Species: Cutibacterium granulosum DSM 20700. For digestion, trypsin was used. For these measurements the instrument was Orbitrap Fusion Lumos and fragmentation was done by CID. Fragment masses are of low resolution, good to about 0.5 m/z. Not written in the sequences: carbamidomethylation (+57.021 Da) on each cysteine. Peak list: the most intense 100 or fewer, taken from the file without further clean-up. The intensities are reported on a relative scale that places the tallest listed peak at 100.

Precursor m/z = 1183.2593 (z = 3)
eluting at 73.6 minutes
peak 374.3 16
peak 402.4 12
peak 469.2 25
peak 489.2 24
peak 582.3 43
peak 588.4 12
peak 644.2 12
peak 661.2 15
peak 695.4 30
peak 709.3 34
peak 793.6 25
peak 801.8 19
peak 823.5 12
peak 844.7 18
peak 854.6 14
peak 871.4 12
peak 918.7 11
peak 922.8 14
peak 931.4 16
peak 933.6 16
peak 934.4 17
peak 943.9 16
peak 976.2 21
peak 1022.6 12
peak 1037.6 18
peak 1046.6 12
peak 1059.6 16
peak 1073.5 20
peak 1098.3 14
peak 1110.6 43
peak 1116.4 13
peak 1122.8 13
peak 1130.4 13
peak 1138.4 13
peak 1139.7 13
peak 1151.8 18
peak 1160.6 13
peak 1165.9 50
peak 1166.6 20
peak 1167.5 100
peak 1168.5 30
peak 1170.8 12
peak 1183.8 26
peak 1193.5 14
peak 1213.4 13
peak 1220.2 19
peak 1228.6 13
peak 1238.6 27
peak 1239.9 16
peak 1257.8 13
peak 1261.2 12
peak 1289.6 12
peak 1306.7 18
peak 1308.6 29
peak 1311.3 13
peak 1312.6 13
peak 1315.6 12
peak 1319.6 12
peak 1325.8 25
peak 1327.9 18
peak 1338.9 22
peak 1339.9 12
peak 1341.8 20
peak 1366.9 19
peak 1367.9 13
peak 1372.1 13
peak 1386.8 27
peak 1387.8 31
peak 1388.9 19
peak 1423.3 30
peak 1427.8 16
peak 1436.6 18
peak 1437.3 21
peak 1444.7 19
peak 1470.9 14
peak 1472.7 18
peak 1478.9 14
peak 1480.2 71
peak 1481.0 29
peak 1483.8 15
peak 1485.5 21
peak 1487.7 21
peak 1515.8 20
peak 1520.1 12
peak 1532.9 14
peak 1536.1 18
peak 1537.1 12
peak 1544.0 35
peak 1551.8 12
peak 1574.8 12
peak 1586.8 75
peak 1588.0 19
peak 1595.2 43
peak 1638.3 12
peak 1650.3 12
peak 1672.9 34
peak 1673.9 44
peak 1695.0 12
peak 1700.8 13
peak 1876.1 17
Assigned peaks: none
Peptide: not identified
Observed mass: 3546.756 Da